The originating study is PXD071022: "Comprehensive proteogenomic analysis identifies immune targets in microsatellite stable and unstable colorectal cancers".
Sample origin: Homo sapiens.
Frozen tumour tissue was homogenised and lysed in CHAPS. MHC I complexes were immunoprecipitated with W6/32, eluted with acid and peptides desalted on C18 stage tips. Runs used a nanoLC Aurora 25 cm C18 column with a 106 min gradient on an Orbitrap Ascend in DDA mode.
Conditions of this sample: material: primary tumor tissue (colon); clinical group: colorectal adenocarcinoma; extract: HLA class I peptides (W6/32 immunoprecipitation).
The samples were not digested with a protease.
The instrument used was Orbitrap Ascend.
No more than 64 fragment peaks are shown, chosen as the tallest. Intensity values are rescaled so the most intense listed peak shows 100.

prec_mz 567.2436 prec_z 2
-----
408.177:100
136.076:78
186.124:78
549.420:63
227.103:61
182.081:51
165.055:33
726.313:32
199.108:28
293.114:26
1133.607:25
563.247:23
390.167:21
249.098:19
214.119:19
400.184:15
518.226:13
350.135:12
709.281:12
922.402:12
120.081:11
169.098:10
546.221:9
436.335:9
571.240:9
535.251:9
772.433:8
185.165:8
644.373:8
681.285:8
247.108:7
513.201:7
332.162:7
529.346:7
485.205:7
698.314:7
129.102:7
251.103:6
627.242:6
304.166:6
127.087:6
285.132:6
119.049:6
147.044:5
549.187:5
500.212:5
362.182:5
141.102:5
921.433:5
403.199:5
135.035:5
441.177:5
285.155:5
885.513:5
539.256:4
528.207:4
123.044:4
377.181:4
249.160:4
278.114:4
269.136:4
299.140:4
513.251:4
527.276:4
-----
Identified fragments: 408.177 is y3, 136.076 is immonium Y, 186.124 is a2, 227.103 is int PE, 182.081 is y1, 726.313 is b6, 199.108 is int PE-CO, 293.114 is y2-H2O, 563.247 is b5, 390.167 is y3-H2O, 214.119 is b2, 400.184 is b4, 350.135 is int ADY, 709.281 is b6-NH3, 546.221 is b5-NH3, 571.240 is y4, 535.251 is a5, 513.201 is int ADYY, 698.314 is a6, 285.155 is b3
Suggested sequence: NVADYYPEY
Chance of being right: 99%
PTMs: none
Calculated monoisotopic mass: 1132.4713 Da
Bonds covered: 6 of 8
Precursor neutral mass: 1132.473 Da
Order not fixed by the main ion series: N1-V2, P7-E8